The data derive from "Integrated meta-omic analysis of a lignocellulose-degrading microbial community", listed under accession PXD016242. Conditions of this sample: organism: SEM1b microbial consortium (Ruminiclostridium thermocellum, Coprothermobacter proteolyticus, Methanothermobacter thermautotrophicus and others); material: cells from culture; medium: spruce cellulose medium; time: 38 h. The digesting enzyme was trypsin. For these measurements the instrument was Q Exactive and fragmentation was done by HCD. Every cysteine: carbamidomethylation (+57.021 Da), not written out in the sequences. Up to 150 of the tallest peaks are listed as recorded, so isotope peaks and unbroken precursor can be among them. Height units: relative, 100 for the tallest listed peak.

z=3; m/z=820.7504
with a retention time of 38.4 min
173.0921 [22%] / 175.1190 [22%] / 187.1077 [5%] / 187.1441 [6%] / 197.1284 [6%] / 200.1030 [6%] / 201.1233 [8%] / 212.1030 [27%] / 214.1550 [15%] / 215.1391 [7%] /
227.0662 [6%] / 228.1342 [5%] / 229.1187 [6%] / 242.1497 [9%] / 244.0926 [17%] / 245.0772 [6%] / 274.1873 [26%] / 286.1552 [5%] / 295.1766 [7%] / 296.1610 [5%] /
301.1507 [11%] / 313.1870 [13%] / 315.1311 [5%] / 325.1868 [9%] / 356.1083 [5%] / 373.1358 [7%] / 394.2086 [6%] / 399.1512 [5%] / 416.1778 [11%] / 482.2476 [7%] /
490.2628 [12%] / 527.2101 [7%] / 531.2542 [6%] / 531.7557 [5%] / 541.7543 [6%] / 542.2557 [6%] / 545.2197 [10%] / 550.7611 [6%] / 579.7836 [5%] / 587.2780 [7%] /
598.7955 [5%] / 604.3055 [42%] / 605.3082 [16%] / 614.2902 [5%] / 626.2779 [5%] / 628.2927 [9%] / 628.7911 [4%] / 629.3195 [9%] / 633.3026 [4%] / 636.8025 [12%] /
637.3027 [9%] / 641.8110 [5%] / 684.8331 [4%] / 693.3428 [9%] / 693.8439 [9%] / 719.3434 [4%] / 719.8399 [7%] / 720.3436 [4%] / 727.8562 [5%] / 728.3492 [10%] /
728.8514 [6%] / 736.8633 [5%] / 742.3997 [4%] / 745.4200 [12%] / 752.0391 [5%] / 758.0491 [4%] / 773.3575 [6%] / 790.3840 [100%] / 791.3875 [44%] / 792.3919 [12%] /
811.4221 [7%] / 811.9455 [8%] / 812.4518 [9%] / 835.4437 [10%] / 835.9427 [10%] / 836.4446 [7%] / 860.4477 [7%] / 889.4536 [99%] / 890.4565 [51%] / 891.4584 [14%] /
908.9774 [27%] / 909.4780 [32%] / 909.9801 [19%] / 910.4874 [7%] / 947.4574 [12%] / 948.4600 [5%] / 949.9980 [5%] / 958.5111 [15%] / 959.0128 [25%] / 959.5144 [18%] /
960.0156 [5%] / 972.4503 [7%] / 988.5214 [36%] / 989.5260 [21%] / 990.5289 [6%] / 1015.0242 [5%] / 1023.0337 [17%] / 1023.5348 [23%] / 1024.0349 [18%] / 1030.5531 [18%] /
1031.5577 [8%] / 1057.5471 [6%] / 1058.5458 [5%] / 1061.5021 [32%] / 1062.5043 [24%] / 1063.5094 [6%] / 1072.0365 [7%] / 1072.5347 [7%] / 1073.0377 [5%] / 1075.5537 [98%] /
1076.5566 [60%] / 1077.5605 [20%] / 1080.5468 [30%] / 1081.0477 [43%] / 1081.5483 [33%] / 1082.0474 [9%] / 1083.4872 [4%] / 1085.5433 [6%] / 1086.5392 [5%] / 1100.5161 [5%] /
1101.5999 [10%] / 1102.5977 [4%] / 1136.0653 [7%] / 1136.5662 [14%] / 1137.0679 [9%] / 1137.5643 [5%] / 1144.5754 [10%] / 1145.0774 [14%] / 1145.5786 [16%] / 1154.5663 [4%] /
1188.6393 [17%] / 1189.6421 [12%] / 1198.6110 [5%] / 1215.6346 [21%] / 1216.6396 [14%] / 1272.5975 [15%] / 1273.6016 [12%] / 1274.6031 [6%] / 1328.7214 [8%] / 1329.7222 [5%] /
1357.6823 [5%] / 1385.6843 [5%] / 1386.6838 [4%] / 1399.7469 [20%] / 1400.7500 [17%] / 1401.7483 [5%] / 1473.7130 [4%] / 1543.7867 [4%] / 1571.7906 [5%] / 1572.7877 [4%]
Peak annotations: 790.3840 -> y(6), 889.4536 -> y(7), 1075.5537 -> y(9), 1076.5566 -> y(9) 13C, 890.4565 -> y(7) 13C, 791.3875 -> y(6) 13C, 1081.0477 -> y(18)^2+ 13C, 604.3055 -> y(5), 988.5214 -> y(8), 1081.5483 -> y(18)^2+ 13C2, 1061.5021 -> b(9), 909.4780 -> y(15)^2+ 13C, 1080.5468 -> y(18)^2+, 212.1030 -> internal NP, 908.9774 -> y(15)^2+, 274.1873 -> y(2), 959.0128 -> y(16)^2+ 13C, 1062.5043 -> b(9) 13C, 1023.5348 -> y(17)^2+ 13C, 175.1190 -> y(1), 173.0921 -> b(2), 989.5260 -> y(8) 13C, 1077.5605 -> y(9) 13C2, 909.9801 -> y(15)^2+ 13C2, 959.5144 -> y(16)^2+ 13C2, 1024.0349 -> y(17)^2+ 13C2, 244.0926 -> internal QD, 1023.0337 -> y(17)^2+, 1188.6393 -> y(10), 605.3082 -> y(5) 13C, 1145.5786 -> y(19)^2+ 13C2, 1272.5975 -> b(11), 958.5111 -> y(16)^2+, 1136.5662 -> y(19)-17^2+ 13C, 891.4584 -> y(7) 13C2, 1145.0774 -> y(19)^2+ 13C, 947.4574 -> b(8), 1273.6016 -> b(11) 13C, 490.2628 -> y(4), 1189.6421 -> y(10) 13C, 792.3919 -> y(6) 13C2, 636.8025 -> b(11)^2+, 301.1507 -> b(3), 416.1778 -> b(4), 835.9427 -> y(14)^2+ 13C, 835.4437 -> y(14)^2+, 545.2197 -> b(5), 728.3492 -> b(13)-17^2+, 1144.5754 -> y(19)^2+, 693.3428 -> b(12)^2+, 1082.0474 -> y(18)^2+ 13C3, 693.8439 -> b(12)^2+ 13C, 637.3027 -> b(11)^2+ 13C, 325.1868 -> internal PNI, 1137.0679 -> y(19)-17^2+ 13C2, 628.2927 -> b(11)-17^2+, 201.1233 -> internal IS, 482.2476 -> internal RNPN, 527.2101 -> b(5)-18, 1072.5347 -> y(18)-17^2+ 13C, 373.1358 -> internal QDE, 910.4874 -> y(15)^2+ 13C3, 1136.0653 -> y(19)-17^2+, 1072.0365 -> y(18)-17^2+, 587.2780 -> y(5)-17, 836.4446 -> y(14)^2+ 13C2, 200.1030 -> internal AQ, 1063.5094 -> b(9) 13C2, 990.5289 -> y(8) 13C2, 227.0662 -> internal DE-18, 245.0772 -> internal DE, 531.2542 -> b(9)^2+, 728.8514 -> b(13)-17^2+ 13C, 1057.5471 -> y(9)-18, 1274.6031 -> b(11) 13C2, 229.1187 -> internal EV, 1058.5458 -> y(9)-18 13C, 399.1512 -> b(4)-17, 1137.5643 -> y(19)-17^2+ 13C3, 1571.7906 -> b(14), 949.9980 -> y(16)-17^2+, 948.4600 -> b(8) 13C, 286.1552 -> internal VW, 315.1311 -> internal AQD, 228.1342 -> internal NI, 1357.6823 -> a(12), 531.7557 -> b(9)^2+ 13C, 626.2779 -> b(6)-18, 1385.6843 -> b(12), 187.1077 -> internal SV, 727.8562 -> b(13)-18^2+, 1073.0377 -> y(18)-17^2+ 13C2, 736.8633 -> b(13)^2+, 579.7836 -> b(10)^2+, 960.0156 -> y(16)^2+ 13C3, 1572.7877 -> b(14) 13C, 628.7911 -> b(11)-17^2+ 13C, 684.8331 -> b(12)-17^2+, 1543.7867 -> a(14), 1386.6838 -> b(12) 13C
Shortlist: {"TAQDEVFRNPNISVVWNSEVR": 0.99}
Calculated mass: 2459.2193 Da | Intensity explained: 81% | Bonds covered: 18 of 20 | Protein match: Thioredoxin reductase (Cthe_1946, A3DGT5) | Location: 303-323 | Species: Acetivibrio thermocellus | Neutral mass: 2459.229 Da